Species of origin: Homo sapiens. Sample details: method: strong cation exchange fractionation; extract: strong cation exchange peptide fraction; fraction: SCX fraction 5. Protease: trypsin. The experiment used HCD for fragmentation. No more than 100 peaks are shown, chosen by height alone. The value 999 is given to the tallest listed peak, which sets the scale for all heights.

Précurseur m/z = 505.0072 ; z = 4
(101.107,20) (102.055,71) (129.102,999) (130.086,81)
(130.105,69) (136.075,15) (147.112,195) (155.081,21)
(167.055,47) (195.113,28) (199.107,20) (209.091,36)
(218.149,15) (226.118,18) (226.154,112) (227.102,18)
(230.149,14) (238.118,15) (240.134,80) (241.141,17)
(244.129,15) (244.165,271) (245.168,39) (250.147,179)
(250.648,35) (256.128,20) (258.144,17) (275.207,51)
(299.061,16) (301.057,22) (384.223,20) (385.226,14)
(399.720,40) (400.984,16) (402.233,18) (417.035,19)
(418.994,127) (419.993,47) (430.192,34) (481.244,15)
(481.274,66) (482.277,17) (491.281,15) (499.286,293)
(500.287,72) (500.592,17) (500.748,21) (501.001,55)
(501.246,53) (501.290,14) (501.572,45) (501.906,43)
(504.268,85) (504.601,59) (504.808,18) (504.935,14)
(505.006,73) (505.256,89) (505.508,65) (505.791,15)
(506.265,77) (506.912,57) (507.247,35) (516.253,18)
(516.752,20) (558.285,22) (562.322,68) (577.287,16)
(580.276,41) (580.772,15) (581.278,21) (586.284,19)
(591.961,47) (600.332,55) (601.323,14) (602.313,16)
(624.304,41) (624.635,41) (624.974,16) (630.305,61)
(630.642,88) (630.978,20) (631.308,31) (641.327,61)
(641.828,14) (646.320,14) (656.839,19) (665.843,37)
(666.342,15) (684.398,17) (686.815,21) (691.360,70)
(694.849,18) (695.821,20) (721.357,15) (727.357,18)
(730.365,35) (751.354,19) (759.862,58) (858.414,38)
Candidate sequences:
  KDGEKEESKKEETPGTPK [0.99]
Theoretical neutral mass: 2016.0011 Da | Matched intensity: 69% | Bonds covered: 13 of 17 | Measured neutral mass: 2016.000 Da | Order not fixed by the main ion series: G3-E4, S8-K9, G15-T16
Peak assignments:
147.112 → y(1)
244.165 → y(2)
402.233 → y(4)
499.286 → y(5)
250.147 → y(5)^2
600.332 → y(6)
858.414 → y(8)
601.323 → y(11)^2
665.843 → y(12)^2
730.365 → y(13)^2
630.305 → y(17)^3
244.129 → b(2)
430.192 → b(4)
558.285 → b(5)
516.253 → b(9)^2
759.862 → b(13)^2
506.912 → b(13)^3
624.304 → b(17)^3
129.102 → y(1)-H2O
130.086 → y(1)-NH3
226.154 → y(2)-H2O
384.223 → y(4)-H2O
481.274 → y(5)-H2O
241.141 → y(5)-H2O^2
656.839 → y(12)-H2O^2
721.357 → y(13)-H2O^2
226.118 → b(2)-H2O
227.102 → b(2)-NH3
751.354 → b(13)-NH3^2
101.107 → a(1)
500.748 → precursor-NH3^4
505.006 → precursor^4
238.118 → int TPG-H2O
256.128 → int TPG
102.055 → imm. E
130.105 → y(1)-H2O 13C
245.168 → y(2) 13C
250.648 → y(5)^2 13C
482.277 → y(5)-H2O 13C
500.287 → y(5) 13C
505.256 → precursor^4 13C
505.508 → precursor^4 13C2
507.247 → b(13)^3 13C
516.752 → b(9)^2 13C
624.635 → b(17)^3 13C
624.974 → b(17)^3 13C2
630.642 → y(17)^3 13C
630.978 → y(17)^3 13C2
631.308 → y(17)^3 13C3
666.342 → y(12)^2 13C